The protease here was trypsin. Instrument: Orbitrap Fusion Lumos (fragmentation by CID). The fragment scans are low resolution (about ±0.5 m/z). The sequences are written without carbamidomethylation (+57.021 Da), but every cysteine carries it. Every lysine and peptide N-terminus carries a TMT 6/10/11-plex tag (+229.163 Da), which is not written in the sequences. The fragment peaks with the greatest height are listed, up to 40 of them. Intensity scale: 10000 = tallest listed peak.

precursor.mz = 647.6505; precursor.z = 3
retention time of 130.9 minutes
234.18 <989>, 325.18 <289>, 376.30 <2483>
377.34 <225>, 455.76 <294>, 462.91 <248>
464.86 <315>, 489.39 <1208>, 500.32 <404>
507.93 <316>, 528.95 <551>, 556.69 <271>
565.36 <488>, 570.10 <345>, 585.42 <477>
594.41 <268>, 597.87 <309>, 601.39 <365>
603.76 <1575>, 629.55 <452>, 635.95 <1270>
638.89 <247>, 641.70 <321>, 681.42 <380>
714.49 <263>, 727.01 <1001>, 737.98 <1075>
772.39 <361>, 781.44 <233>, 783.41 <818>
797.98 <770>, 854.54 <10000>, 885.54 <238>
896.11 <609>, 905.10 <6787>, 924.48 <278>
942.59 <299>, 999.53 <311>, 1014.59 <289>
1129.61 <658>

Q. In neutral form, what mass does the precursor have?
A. Applying (m/z − 1.00728) × 3 yields 1939.930 Da.

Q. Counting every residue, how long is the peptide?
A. Peptide length = 15 residues.

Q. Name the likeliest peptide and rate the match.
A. YATDTFAGLCHQLTN
Match probability: 0.99

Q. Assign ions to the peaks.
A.
234.18,y2 +TN
772.39,y6
885.54,y7 +L
942.59,y8 +G
565.36,b3 +YAT
781.44,b5 +DT
999.53,b7 +FA
500.32,b7++
528.95,b8++ +G
585.42,b9++ +L
797.98,b12++ +CHQ
854.54,b13++ +L
905.10,b14++ +T
594.41,y5-H2O
924.48,y8-H2O
896.11,b14-H2O++

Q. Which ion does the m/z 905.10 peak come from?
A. m/z 905.10, ion b14++, the first 14 residues (YATDTFAGLCHQLT), charge 2+.

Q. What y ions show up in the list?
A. y2, y6, y7 and y8.